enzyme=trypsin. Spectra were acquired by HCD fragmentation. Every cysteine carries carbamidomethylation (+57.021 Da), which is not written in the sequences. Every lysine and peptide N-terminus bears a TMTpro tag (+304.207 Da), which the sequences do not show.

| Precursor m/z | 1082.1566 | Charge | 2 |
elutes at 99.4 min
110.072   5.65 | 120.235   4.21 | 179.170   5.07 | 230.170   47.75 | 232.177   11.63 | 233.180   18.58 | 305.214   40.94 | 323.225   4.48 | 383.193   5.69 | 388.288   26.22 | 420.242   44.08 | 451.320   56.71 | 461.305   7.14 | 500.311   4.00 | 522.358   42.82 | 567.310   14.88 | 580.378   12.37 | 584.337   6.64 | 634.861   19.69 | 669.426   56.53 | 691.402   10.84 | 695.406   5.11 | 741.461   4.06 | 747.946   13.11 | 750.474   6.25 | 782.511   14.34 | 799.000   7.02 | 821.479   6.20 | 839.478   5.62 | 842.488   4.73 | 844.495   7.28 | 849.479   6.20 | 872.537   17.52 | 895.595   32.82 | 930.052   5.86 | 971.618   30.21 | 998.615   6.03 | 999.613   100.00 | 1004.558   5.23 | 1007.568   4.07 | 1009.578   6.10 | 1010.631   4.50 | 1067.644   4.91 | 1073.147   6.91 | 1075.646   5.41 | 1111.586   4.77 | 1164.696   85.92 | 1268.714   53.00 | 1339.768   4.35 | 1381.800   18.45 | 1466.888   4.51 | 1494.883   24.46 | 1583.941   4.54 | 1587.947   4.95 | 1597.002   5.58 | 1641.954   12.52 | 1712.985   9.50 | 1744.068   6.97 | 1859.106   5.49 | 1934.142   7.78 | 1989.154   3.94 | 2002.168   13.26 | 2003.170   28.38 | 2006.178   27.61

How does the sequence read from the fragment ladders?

Converting the precursor at m/z 1082.1566 (2+) to neutral mass gives 2162.299 Da.

Here is the y series, read from the C-terminus and starting from water plus a proton (19.018):
y1 451.320: +432.302 = K(+304.21)
y2 522.358: +71.038 = A
y3 669.426: +147.068 = F
y4 782.511: +113.085 = L/I
y5 895.595: +113.084 = L/I
y6 1010.631: +115.036 = D
y7 1067.644: +57.013 = G
y8 1164.696: +97.052 = P
y9 1597.002: +432.306 = K(+304.21)
y10 1744.068: +147.066 = F
From the last y ion to the whole peptide (MH+): 419.24 = D with the terminal +304.21

Reading the b ions from the N-terminus, with a proton (1.007) as the start:
b1 420.242: +419.235 = D with the terminal +304.21
b2 567.310: +147.068 = F
b3 999.613: +432.303 = K(+304.21)
b(n) 1268.714: +269.101 = a gap that this step does not resolve
b(n) 1381.800: +113.086 = L/I
b(n) 1494.883: +113.083 = L/I
b(n) 1641.954: +147.071 = F
b(n) 1712.985: +71.031 = A
Delta (MH+ - H2O - last b): 432.31 = K(+304.21)

DFKPGDLIFAK is the matched peptide, and its calculated mass is 2162.292 Da. Note that the steps do not separate L from I.

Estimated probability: 0.99
Labelled peaks: y1 451.320, y2 522.358, y3 669.426, y4 782.511, y5 895.595, y6 1010.631, y7 1067.644, y8 1164.696, y9 1597.002, y9^2 799.000, y10 1744.068, y10^2 872.537, b1 420.242, b2 567.310, b3 999.613, b6 1268.714, b6^2 634.861, b7 1381.800, b7^2 691.402, b8 1494.883, b8^2 747.946, b9 1641.954, b9^2 821.479, b10 1712.985, a3 971.618, a8 1466.888, precursor-18^2 1073.147, internal-PGDL 383.193, internal-FK 580.378, whole tag 305.214